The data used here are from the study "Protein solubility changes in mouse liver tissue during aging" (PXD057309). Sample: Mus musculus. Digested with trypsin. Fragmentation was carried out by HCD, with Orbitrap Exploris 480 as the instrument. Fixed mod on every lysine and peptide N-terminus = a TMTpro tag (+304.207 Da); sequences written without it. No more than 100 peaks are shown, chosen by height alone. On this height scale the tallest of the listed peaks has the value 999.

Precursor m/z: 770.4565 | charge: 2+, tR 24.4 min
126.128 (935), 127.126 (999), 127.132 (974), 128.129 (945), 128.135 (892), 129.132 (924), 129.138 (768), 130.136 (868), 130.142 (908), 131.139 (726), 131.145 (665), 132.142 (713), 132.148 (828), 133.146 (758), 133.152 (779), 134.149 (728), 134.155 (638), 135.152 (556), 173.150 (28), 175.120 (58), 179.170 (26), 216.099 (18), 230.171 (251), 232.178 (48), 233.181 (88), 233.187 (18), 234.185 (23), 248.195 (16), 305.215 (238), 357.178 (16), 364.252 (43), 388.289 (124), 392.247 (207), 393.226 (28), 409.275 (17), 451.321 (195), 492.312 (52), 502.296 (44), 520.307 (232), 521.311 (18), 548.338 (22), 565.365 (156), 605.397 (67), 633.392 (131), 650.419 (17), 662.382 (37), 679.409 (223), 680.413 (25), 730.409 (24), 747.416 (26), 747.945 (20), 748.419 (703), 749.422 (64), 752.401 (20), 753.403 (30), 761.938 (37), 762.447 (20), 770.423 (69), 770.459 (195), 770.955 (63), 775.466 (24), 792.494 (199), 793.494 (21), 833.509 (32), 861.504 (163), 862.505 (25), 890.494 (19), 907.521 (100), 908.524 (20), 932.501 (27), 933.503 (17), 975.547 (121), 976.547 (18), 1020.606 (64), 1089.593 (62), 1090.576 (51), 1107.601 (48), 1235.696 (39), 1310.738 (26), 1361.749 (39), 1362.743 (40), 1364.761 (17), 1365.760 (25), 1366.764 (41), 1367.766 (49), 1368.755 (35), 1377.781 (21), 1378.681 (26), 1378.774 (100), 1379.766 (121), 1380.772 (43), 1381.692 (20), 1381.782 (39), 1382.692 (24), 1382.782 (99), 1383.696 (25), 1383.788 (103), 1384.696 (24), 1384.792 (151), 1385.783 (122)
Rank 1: SQLDINNK
Estimated probability: 99%
Other candidates: none found
Modifications: only the fixed ones
Calculated mass: 1538.8914 Da
Intensity explained: 89%
Cleavages seen: 7 of 7
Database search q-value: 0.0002
From protein: Dynamin-1-like protein (Dnm1l, Q8K1M6)
Location: 248-255
Observed mass: 1538.898 Da
Order not shown by the fragments: none
Marked peaks: 451.32 is y1 | 565.37 is y2 | 679.41 is y3 | 792.49 is y4 | 907.52 is y5 | 1020.61 is y6 | 392.25 is b1 | 520.31 is b2 | 633.39 is b3 | 748.42 is b4 | 861.50 is b5 | 975.55 is b6 | 1089.59 is b7 | 548.34 is y2-NH3 | 662.38 is y3-NH3 | 775.47 is y4-NH3 | 890.49 is y5-NH3 | 502.30 is b2-H2O | 730.41 is b4-H2O | 364.25 is a1 | 492.31 is a2 | 605.40 is a3 | 833.51 is a5 | 761.94 is precursor-NH3++ | 770.46 is precursor++ | 357.18 is QLD internal | 305.22 is whole tag | 126.13 is reporter ion | 127.13 is reporter ion | 127.13 is reporter ion | 128.13 is reporter ion | 128.14 is reporter ion | 129.13 is reporter ion | 129.14 is reporter ion | 130.14 is reporter ion | 130.14 is reporter ion | 131.14 is reporter ion | 131.15 is reporter ion | 132.14 is reporter ion | 132.15 is reporter ion | 133.15 is reporter ion | 133.15 is reporter ion | 134.15 is reporter ion | 134.16 is reporter ion | 135.15 is reporter ion | 521.31 is b2 13C | 680.41 is y3 13C | 749.42 is b4 13C | 770.96 is precursor++ 13C | 793.49 is y4 13C | 862.51 is b5 13C | 908.52 is y5 13C | 976.55 is b6 13C